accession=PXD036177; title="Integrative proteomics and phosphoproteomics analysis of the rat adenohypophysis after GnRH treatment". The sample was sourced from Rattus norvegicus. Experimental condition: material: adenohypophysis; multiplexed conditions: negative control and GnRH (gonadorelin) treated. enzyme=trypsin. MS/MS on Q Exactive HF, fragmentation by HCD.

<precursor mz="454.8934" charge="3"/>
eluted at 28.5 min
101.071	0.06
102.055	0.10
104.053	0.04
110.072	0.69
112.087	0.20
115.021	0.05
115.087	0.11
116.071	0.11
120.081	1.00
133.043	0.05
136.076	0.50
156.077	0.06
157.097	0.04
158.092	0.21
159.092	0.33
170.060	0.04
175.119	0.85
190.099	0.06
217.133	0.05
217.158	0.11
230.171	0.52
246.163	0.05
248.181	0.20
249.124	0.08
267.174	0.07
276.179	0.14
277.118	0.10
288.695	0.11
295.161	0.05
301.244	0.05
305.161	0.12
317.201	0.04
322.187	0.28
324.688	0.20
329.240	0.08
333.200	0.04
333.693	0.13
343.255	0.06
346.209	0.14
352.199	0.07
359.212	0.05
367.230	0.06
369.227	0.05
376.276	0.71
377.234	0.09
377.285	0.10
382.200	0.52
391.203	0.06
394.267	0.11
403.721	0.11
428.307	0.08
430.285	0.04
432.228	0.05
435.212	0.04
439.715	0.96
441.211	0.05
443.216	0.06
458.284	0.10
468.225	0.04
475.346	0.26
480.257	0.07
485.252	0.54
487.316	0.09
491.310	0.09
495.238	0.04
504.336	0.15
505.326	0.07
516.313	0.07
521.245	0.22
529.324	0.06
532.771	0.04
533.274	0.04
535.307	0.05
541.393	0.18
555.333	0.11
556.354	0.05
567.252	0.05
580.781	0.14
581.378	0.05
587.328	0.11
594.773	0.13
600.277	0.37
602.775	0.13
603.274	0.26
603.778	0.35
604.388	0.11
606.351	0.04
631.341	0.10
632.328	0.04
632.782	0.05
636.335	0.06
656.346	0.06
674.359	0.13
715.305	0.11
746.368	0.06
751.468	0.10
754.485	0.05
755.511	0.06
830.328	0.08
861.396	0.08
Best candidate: (+229.16)-FRDDDYFR (99%)
Elemental formula: C59[13C]4H88N15[15N]O18
Monoisotopic mass: 1361.6567 Da
Precursor error: +1.2 ppm
Backbone bonds with an ion: 7 of 7
Measured neutral mass: 1361.658 Da
Peak identities:
112.087 → imm R-NH3
120.081 → imm F
136.076 → imm Y
158.092 → y1-NH3+
175.119 → y1+
230.171 → whole tag
267.174 → b2++
305.161 → y2-NH3+
322.187 → y2+
324.688 → b3++
377.234 → b1+
382.200 → b4++
439.715 → b5++
468.225 → y3-NH3+
485.252 → y3+
516.313 → b2-NH3+
521.245 → b6++
594.773 → b7++
600.277 → y4+
631.341 → b3-NH3+
715.305 → y5+
746.368 → b4-NH3+
830.328 → y6+
861.396 → b5-NH3+